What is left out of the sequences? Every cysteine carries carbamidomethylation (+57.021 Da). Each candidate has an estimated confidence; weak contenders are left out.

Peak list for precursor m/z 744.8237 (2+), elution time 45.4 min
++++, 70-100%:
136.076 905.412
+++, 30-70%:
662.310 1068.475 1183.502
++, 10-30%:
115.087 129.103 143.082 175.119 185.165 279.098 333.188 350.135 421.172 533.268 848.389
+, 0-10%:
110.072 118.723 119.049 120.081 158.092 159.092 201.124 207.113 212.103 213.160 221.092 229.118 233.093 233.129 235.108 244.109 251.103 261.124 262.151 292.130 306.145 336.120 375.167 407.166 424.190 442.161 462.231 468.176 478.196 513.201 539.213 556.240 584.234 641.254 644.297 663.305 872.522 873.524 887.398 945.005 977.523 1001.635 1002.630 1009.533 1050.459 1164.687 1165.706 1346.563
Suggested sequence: AAYDYGWEAEASR
Conf.: secure
Modifications: none; Elemental formula: C66H89N17O23; Intensity explained: 82%; Backbone bonds with an ion: 11 of 12; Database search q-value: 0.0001; Neutral mass: 1487.633 Da; Stretches of unproven order: none
Peaks accounted for: 115.087 (a2), 136.076 (immonium Y), 143.082 (b2), 158.092 (y1-NH3), 159.092 (immonium W), 175.119 (y1), 207.113 (internal-AY-CO), 221.092 (internal-YG), 235.108 (internal-AY), 244.109 (internal-GW), 251.103 (internal-YD-CO), 262.151 (y2), 279.098 (internal-YD), 306.145 (b3), 333.188 (y3), 336.120 (internal-DYG), 350.135 (internal-AYD), 421.172 (b4), 442.161 (internal-YDY), 462.231 (y4), 513.201 (internal-AYDY), 533.268 (y5), 556.240 (a5), 584.234 (b5), 641.254 (b6), 644.297 (y6-H2O), 662.310 (y6), 848.389 (y7), 887.398 (y8-H2O), 905.412 (y8), 1050.459 (y9-H2O), 1068.475 (y9), 1183.502 (y10), 1346.563 (y11)

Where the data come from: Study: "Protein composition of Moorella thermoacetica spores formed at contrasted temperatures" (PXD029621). Sample species: Moorella thermoacetica ATCC 39073. Conditions of this sample: strain: ATCC 39073; material: spores; treatment: sporulation at 55 °C; medium: meat liver agar; extract: total spore protein extract. Proteins were digested with trypsin. MS instrument: Exactive Plus | fragmentation: HCD.